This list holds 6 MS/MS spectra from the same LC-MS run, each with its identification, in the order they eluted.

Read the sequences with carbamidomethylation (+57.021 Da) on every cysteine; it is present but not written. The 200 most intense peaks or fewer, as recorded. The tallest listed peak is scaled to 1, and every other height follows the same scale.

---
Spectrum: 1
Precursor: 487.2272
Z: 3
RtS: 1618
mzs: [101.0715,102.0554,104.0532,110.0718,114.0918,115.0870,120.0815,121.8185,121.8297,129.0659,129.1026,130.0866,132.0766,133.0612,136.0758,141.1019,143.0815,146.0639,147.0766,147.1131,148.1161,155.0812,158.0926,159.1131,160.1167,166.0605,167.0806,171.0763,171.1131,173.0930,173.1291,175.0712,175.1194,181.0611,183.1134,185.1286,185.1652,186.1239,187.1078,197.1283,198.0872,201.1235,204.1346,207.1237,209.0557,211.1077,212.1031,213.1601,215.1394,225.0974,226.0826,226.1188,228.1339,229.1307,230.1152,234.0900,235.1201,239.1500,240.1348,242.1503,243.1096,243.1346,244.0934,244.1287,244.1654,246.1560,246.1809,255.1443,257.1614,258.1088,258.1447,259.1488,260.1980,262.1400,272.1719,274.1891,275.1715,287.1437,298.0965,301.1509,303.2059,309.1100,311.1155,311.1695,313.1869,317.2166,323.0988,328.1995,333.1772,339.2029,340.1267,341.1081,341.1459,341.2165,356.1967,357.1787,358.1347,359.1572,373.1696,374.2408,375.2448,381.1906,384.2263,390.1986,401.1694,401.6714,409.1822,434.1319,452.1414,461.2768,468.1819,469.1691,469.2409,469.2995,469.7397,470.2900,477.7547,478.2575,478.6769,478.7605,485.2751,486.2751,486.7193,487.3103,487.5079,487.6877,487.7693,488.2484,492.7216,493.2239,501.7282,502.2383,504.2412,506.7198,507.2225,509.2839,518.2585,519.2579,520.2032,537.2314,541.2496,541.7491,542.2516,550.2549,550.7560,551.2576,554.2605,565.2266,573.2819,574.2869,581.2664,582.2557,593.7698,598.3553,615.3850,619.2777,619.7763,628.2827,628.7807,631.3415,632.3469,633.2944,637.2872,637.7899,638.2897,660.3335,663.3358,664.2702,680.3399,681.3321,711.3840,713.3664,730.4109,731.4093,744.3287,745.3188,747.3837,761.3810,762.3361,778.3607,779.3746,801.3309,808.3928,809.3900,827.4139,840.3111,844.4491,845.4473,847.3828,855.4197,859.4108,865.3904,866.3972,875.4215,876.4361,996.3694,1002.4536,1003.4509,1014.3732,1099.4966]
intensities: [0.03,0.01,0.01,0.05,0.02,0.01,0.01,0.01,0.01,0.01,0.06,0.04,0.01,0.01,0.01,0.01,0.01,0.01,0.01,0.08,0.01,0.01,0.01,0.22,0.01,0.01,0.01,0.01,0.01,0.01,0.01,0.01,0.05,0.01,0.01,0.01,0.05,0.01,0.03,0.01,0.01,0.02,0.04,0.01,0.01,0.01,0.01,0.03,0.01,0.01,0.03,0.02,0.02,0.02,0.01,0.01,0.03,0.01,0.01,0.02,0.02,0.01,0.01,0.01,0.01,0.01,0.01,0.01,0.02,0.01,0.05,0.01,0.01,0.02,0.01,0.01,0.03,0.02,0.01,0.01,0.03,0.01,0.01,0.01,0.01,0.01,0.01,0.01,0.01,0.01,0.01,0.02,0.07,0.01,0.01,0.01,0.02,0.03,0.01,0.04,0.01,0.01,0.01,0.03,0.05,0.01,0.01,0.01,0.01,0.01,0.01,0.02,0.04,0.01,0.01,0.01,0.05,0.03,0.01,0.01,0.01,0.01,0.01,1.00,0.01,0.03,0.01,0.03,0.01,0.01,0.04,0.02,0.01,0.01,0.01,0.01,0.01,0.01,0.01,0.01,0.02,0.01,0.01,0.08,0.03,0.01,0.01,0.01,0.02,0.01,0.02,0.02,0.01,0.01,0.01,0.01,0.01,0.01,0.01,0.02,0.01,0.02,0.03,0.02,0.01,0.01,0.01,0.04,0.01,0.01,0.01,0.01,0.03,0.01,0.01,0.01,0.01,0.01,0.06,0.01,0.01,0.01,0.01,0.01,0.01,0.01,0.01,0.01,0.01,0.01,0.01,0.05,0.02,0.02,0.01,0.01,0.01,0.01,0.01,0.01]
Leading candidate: SVSSPHSDSDNSLK [99%]
Modified residues: none | Theoretical neutral mass: 1458.6587 Da | Mass error: +0.8 ppm | Bonds covered: 10 of 13
Identified fragments:
y1 147.11
y2 260.20
y4 461.28
y6 663.34
y7 778.36
y8 865.39
y9 1002.45
y9 2+ 501.73
y10 1099.50
y10 2+ 550.25
y11 2+ 593.77
y12 2+ 637.29
b2 187.11
y1-H2O 129.10
y1-NH3 130.09
y8-H2O 847.38
y9-H2O 2+ 492.72
y10-H2O 2+ 541.25
y12-H2O 2+ 628.28
a2 159.11
int. HSD 340.13
int. SSPH 409.18
immonium H 110.07
y1 13C 148.12
a2 13C 160.12
y9-H2O 2+ 13C 493.22
y10-H2O 2+ 13C 541.75
y10-H2O 2+ 13C2 542.25
y10 2+ 13C 550.76
y10 2+ 13C2 551.26
y12-H2O 2+ 13C 628.78
y12 2+ 13C 637.79
y12 2+ 13C2 638.29
y8 13C 866.40
y9 13C 1003.45

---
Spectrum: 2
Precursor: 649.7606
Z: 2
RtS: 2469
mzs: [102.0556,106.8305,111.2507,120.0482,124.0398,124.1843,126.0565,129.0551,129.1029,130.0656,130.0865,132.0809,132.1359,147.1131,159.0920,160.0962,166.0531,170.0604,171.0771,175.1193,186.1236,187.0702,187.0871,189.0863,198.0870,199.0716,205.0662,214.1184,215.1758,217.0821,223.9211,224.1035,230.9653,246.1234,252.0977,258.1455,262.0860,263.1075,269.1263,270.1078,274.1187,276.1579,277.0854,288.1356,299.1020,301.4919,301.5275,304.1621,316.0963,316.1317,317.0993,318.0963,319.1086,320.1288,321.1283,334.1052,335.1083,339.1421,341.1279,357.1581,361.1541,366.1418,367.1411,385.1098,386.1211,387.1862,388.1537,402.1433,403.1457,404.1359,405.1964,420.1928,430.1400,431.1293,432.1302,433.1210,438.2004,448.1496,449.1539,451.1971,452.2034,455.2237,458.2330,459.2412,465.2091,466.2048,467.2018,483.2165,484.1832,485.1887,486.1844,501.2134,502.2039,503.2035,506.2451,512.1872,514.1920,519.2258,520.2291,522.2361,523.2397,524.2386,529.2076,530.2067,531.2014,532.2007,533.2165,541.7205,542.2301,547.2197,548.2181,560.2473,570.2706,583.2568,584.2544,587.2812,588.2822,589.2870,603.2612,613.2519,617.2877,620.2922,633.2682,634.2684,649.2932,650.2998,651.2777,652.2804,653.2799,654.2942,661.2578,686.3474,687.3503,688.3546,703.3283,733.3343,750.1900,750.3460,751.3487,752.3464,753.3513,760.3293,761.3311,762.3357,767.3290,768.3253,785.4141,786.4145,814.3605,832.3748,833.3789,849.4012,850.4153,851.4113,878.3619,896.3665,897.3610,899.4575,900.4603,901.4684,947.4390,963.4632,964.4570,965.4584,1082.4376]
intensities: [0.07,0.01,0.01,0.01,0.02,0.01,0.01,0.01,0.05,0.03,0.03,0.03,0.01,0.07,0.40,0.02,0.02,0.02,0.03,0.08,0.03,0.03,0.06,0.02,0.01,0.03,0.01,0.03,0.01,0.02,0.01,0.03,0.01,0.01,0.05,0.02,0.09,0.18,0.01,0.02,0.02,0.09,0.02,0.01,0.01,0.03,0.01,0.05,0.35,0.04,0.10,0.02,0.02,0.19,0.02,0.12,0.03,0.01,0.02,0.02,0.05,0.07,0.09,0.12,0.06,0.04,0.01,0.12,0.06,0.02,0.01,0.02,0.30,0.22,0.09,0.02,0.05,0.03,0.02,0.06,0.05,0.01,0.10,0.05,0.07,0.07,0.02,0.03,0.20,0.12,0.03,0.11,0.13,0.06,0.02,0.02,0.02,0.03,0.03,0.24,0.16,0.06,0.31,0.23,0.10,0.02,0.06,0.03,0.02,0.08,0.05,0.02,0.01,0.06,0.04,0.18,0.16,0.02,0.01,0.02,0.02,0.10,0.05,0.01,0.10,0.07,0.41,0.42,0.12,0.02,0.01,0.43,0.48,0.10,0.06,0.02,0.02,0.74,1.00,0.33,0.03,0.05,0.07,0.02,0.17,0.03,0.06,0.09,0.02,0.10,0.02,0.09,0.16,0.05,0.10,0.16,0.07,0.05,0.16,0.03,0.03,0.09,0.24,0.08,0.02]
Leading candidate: ESWEM[+15.9949]NTEEK [90%]
Modified residues: oxidation on M5 | Theoretical neutral mass: 1297.5132 Da | Mass error: -5.1 ppm | Bonds covered: 8 of 9
Identified fragments:
y1 147.11
y2 276.16
y3 405.20
y4 506.25
y5 620.29
y6 767.33
y7 896.37
y8 1082.44
y8 2+ 541.72
b2 217.08
y1-H2O 129.10
y1-NH3 130.09
y2-H2O 258.15
y3-H2O 387.19
y5-NH3 603.26
y6-CH4SO 703.33
y7-CH4SO 832.37
y7-H2O 878.36
y8-NH3 2+ 533.22
b2-H2O 199.07
b4-H2O 514.19
a1 102.06
a2 189.09
immonium W 159.09
immonium W 13C 160.10
y6 13C 768.33
y7-CH4SO 13C 833.38
Further peaks fit a co-eluting peptide: EGM[+15.9949]NVVEAM[+15.9949]ER, 2+, precursor 648.78. Ions: y1 175.12, b2 187.07, y2 304.16, b3 334.11, b4 448.15, y3 451.20, y4 522.24, b5 547.22, y5 651.28, y6 750.35, y8 963.46

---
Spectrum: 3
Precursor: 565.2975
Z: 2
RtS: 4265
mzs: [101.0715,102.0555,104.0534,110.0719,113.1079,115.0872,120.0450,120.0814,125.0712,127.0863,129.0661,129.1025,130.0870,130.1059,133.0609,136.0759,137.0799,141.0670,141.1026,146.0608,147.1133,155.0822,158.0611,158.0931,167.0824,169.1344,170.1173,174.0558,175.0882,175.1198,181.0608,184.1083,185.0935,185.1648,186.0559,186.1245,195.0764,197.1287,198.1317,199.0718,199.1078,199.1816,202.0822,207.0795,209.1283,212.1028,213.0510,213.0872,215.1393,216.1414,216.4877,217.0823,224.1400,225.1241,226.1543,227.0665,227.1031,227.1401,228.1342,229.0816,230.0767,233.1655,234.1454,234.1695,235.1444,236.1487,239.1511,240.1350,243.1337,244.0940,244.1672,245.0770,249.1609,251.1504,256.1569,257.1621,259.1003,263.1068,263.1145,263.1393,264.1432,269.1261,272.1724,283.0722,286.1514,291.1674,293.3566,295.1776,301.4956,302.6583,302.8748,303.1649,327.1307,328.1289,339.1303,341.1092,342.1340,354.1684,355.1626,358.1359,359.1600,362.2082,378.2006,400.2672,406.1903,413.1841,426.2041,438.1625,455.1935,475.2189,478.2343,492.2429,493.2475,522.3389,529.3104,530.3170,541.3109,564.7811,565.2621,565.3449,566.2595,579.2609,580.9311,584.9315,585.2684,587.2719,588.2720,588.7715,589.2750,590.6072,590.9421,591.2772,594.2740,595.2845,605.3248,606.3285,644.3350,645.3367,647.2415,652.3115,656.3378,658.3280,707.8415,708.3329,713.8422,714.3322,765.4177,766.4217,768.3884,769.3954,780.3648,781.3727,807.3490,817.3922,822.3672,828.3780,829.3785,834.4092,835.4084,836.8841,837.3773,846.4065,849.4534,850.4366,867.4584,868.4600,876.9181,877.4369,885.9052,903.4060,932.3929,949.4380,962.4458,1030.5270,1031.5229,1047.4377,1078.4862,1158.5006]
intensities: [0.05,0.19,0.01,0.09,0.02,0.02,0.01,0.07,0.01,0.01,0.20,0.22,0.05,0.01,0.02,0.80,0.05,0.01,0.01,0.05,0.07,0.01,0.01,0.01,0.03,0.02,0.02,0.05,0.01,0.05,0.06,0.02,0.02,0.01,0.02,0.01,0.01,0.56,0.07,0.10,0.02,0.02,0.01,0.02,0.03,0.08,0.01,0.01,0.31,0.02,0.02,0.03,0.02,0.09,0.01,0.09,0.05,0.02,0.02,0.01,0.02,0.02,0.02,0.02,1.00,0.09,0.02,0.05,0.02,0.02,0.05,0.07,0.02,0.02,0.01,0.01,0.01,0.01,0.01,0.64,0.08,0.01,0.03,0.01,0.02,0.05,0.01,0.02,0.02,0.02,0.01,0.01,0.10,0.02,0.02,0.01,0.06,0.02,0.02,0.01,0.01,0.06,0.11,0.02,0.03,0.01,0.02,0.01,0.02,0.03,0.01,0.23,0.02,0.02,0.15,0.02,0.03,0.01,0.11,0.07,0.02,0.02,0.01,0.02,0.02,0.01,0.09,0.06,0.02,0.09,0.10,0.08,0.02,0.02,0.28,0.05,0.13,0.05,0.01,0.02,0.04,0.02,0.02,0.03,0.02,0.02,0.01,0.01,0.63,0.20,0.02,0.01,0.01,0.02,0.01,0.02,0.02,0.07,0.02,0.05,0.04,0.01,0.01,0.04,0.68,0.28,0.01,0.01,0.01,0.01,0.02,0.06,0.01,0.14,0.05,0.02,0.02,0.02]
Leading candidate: VYVYINSGSK [99%]
Modified residues: none | Theoretical neutral mass: 1128.5815 Da | Mass error: -1.0 ppm | Bonds covered: 9 of 9 | Organism: Gallus gallus
Identified fragments:
y1 147.11
y2 234.15
y3 291.17
y4 378.20
y5 492.24
y6 605.32
y6 2+ 303.16
y7 768.39
y8 867.46
y9 1030.53
b2 263.14
b3 362.21
y1-H2O 129.10
y1-NH3 130.09
y5-NH3 475.22
y8-H2O 849.45
y8-NH3 850.44
a2 235.14
int. NS 202.08
int. IN 228.13
int. YVY 426.20
int. YINS 478.23
immonium Y 136.08
y1-H2O 13C 130.11
immonium Y 13C 137.08
a2 13C 236.15
b2 13C 264.14
y5 13C 493.25
y6 13C 606.33
y7 13C 769.40
y8 13C 868.46
y9 13C 1031.52

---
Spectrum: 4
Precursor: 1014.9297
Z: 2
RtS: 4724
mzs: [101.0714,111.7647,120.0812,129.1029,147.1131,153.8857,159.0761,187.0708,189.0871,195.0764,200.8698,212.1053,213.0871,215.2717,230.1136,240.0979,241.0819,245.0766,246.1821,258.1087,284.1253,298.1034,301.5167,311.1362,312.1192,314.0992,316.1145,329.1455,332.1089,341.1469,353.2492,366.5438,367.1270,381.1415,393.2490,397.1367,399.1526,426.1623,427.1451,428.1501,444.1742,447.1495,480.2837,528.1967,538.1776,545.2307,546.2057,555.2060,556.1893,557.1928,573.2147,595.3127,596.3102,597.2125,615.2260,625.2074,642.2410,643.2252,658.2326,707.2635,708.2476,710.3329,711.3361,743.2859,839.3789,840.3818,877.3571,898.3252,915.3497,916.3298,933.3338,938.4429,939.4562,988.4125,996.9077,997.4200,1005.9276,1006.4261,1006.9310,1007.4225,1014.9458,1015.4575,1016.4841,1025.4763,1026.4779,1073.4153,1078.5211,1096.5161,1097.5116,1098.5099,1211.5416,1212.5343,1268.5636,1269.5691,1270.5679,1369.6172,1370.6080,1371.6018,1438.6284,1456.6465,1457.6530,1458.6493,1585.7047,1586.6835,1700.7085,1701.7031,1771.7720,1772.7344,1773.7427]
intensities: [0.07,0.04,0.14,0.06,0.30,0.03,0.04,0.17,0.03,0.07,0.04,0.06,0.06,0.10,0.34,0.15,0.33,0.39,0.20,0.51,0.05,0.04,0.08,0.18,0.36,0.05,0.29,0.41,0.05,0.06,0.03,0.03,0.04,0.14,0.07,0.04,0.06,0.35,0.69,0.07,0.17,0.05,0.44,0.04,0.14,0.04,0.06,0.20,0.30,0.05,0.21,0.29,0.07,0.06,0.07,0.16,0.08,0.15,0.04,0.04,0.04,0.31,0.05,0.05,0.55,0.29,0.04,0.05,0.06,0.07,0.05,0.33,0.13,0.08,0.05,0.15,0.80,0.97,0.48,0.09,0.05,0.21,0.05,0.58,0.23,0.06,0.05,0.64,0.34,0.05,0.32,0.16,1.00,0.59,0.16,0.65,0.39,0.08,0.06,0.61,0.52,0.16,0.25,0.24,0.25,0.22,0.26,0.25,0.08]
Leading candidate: QEADESTGDASVEDDSFVK [99%]
Modified residues: none | Theoretical neutral mass: 2027.8444 Da | Mass error: +0.2 ppm | Bonds covered: 17 of 18 | Organism: Gallus gallus
Identified fragments:
y1 147.11
y2 246.18
y3 393.25
y4 480.28
y5 595.31
y6 710.33
y7 839.38
y8 938.44
y9 1025.48
y10 1096.52
y11 1211.54
y12 1268.56
y13 1369.62
y14 1456.65
y15 1585.70
y16 1700.71
y17 1771.77
b2 258.11
b3 329.15
b4 444.17
b5 573.21
b9 933.33
y1-H2O 129.10
y10-H2O 1078.52
y14-H2O 1438.63
y17-H2O 2+ 877.36
b2-H2O 240.10
b2-NH3 241.08
b3-H2O 311.14
b3-NH3 312.12
b4-H2O 426.16
b4-NH3 427.15
b5-H2O 555.21
b5-NH3 556.19
b6-H2O 642.24
b6-NH3 643.23
b7-H2O 743.29
b9-H2O 915.35
b9-NH3 916.33
b11-H2O 1073.42
a1 101.07
a2 230.11
prec-H2O 2+ 1005.93
int. TG 159.08
int. AD 187.07
int. ST 189.09
int. DE 245.08
int. EAD-H2O 298.10
int. DES-H2O 314.10
int. EAD 316.11
int. DES 332.11
immonium F 120.08
b4-NH3 13C 428.15
b5-NH3 13C 557.19
y6 13C 711.34
y7 13C 840.38
prec-H2O 2+ 13C 1006.43
prec-H2O 2+ 13C2 1006.93
y9 13C 1026.48
y10 13C 1097.51
y10 13C2 1098.51
y11 13C 1212.53
y12 13C 1269.57
y12 13C2 1270.57
y14 13C 1457.65
y14 13C2 1458.65
y16 13C 1701.70

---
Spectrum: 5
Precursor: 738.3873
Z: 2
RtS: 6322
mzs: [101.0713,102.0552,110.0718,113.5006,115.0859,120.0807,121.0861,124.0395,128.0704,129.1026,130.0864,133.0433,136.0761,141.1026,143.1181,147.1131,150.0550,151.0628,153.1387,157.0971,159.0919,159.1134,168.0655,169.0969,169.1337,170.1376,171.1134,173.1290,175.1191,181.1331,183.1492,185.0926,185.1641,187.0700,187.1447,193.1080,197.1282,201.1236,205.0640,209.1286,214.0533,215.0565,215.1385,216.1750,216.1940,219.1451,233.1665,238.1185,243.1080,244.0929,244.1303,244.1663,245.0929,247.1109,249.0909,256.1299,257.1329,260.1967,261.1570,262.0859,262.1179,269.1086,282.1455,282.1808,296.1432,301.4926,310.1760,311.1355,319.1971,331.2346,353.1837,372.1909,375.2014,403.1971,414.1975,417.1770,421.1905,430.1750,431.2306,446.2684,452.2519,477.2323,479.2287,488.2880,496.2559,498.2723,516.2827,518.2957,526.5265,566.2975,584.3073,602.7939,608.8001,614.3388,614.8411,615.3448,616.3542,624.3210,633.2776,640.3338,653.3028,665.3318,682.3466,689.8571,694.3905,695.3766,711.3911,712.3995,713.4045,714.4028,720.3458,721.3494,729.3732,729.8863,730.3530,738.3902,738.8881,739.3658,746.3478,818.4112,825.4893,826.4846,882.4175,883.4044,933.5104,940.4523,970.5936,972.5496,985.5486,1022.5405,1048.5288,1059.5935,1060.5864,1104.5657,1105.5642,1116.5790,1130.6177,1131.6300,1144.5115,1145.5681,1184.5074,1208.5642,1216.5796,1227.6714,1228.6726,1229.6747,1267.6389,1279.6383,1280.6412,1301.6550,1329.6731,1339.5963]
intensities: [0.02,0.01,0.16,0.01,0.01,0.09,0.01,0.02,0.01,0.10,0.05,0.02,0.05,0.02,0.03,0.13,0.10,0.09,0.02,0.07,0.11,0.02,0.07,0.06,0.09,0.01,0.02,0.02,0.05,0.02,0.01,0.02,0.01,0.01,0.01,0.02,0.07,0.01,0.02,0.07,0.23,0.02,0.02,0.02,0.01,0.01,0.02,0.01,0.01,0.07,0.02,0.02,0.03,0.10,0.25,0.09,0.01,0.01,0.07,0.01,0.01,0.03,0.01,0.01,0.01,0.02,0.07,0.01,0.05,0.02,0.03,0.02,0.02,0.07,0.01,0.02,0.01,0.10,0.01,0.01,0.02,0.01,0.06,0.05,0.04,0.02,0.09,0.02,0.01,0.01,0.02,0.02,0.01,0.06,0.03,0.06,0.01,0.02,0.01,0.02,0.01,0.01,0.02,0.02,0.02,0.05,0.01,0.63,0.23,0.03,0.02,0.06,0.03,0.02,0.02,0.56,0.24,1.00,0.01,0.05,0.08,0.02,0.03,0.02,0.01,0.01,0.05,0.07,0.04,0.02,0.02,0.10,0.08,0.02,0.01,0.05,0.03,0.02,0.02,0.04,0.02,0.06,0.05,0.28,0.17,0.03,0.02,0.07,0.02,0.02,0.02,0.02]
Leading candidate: TM[+15.9949]PASFLPPSAVNK [90%]
Modified residues: oxidation on M2 | Theoretical neutral mass: 1474.7490 Da | Mass error: +7.5 ppm | Bonds covered: 9 of 13 | Organism: Gallus gallus
Identified fragments:
y1 147.11
y2 261.16
y5 518.30
y7 712.40
y8 825.49
y9 972.55
y10 1059.59
y11 1130.62
y12 1227.67
y12 2+ 614.34
b2 249.09
b4 417.18
b13 1329.67
y1-H2O 129.10
y1-NH3 130.09
y2-NH3 244.13
y7-H2O 694.39
y7-NH3 695.38
b2-CH4SO 185.09
b3-CH4SO 282.15
b4-CH4SO 353.18
b6-H2O 633.28
b7-H2O 746.35
b9-H2O 940.45
a13 1301.66
prec-H2O 2+ 729.37
int. PAS-H2O 238.12
int. PAS 256.13
int. SAVN 372.19
int. PASF 403.20
int. PPSAV 452.25
int. PASFL 516.28
int. PPSAVN 566.30
immonium F 120.08
int. PAS 13C 257.13
y12 2+ 13C 614.84
y7 13C 713.40
y7 13C2 714.40
y11 13C 1131.63
y12 13C 1228.67
y12 13C2 1229.67

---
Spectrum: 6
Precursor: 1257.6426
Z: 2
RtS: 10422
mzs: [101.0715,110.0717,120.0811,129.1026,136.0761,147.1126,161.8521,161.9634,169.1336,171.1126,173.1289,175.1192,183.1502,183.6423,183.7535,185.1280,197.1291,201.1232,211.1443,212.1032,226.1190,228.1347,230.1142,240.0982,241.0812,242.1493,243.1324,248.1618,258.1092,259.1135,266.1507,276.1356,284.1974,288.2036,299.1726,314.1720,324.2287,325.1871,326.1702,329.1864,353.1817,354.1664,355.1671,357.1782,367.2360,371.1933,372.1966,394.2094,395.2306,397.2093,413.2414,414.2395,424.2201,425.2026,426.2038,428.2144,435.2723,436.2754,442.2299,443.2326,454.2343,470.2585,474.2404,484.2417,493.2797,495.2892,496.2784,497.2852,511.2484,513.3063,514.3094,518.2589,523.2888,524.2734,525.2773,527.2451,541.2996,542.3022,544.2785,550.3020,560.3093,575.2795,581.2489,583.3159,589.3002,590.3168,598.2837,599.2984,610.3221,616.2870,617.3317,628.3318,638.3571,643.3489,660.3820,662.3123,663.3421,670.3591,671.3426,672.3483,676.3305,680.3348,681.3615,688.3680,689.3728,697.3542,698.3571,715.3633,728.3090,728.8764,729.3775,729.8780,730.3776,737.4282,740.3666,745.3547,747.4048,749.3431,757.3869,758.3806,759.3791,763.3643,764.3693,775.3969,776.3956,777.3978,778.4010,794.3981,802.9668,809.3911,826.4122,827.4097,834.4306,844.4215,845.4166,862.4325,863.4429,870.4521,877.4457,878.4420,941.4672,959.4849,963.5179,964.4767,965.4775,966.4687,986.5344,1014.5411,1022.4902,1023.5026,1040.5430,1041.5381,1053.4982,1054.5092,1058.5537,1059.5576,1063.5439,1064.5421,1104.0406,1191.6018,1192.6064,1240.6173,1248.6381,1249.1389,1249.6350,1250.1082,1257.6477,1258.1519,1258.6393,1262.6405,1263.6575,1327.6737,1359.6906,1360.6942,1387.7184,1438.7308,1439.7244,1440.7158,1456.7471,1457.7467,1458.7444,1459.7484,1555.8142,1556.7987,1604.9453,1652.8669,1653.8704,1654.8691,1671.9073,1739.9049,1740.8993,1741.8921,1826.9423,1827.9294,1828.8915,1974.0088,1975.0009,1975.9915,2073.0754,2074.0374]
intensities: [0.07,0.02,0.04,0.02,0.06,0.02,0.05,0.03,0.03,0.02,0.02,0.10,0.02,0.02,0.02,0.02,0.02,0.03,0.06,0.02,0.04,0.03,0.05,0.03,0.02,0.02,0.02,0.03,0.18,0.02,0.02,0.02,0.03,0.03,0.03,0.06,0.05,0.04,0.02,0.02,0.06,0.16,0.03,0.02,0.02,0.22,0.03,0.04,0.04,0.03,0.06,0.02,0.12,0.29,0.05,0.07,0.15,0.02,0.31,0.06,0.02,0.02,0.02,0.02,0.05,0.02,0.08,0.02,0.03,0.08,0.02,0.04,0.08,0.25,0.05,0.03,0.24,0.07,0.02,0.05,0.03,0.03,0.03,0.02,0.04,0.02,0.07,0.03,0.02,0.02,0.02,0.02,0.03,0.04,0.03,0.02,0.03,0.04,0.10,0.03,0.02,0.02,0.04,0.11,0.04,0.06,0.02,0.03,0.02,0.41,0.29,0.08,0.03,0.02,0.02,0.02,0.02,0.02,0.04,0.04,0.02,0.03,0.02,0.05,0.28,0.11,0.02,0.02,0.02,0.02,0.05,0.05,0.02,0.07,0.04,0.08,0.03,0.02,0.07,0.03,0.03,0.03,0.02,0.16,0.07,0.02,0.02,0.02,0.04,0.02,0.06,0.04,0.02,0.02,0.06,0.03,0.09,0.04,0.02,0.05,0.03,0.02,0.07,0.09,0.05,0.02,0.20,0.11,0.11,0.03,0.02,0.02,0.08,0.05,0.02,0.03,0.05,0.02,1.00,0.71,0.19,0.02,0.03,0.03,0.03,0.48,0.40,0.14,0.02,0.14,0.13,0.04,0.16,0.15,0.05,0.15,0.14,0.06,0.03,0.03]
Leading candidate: QELAVFSSPVPPAQVSTPEDFIR [99%]
Modified residues: none | Theoretical neutral mass: 2513.2802 Da | Mass error: -3.8 ppm | Bonds covered: 20 of 22 | Organism: Gallus gallus
Identified fragments:
y1 175.12
y2 288.20
y3 435.27
y4 550.30
y6 776.40
y7 877.45
y8 964.48
y9 1063.54
y10 1191.60
y11 1262.64
y12 1359.69
y13 1456.75
y13 2+ 728.88
y14 1555.81
y15 1652.87
y16 1739.90
y16 2+ 870.45
y17 1826.94
y18 1974.01
y19 2073.08
b2 258.11
b3 371.19
b4 442.23
b5 541.30
b6 688.37
b7 775.40
b8 862.43
b9 959.48
b10 1058.55
y5-NH3 662.31
y13-H2O 1438.73
y13-NH3 1439.72
b2-H2O 240.10
b2-NH3 241.08
b3-H2O 353.18
b3-NH3 354.17
b4-H2O 424.22
b4-NH3 425.20
b5-H2O 523.29
b5-NH3 524.27
b6-H2O 670.36
b6-NH3 671.34
b7-H2O 757.39
b7-NH3 758.38
b8-H2O 844.42
b9-H2O 941.47
b10-H2O 1040.54
a1 101.07
a2 230.11
a5 513.31
a7 747.40
prec-H2O 2+ 1248.64
prec 2+ 1257.65
int. PV-CO 169.13
int. AV 171.11
int. LA 185.13
int. PV 197.13
int. QV 228.13
int. EL 243.13
int. PPA 266.15
int. LAV 284.20
int. AQV 299.17
int. ELA 314.17
int. PPAQ 394.21
int. ELAV 413.24
int. PPAQV 493.28
immonium F 120.08
b2 13C 259.11
b3-NH3 13C 355.17
b3 13C 372.20
b4-NH3 13C 426.20
y3 13C 436.28
b4 13C 443.23
a5 13C 514.31
b5-NH3 13C 525.28
b5 13C 542.30
b6-NH3 13C 672.35
b6 13C 689.37
y13 2+ 13C 729.38
y13 2+ 13C2 729.88
y13 2+ 13C3 730.38
b7-NH3 13C 759.38
y6 13C 777.40
y6 13C2 778.40
b8 13C 863.44
y7 13C 878.44
y8 13C 965.48
b10-H2O 13C 1041.54
b10 13C 1059.56
y9 13C 1064.54
y10 13C 1192.61
prec-H2O 2+ 13C 1249.14
prec-H2O 2+ 13C2 1249.64
prec 2+ 13C 1258.15
y12 13C 1360.69
y13-NH3 13C 1440.72
y13 13C 1457.75
y13 13C2 1458.74
y13 13C3 1459.75
y15 13C 1653.87
y15 13C2 1654.87
y16 13C 1740.90
y16 13C2 1741.89
y18 13C 1975.00
y18 13C2 1975.99

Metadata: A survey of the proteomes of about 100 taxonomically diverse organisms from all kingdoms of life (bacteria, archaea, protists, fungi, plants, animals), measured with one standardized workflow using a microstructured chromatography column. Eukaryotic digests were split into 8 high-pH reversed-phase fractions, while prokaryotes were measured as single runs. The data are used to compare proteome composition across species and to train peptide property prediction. Sample details: organism: Gallus gallus; fraction: high-pH fraction 7. For digestion, trypsin was used. Spectra were acquired by HCD fragmentation; the instrument was Q Exactive.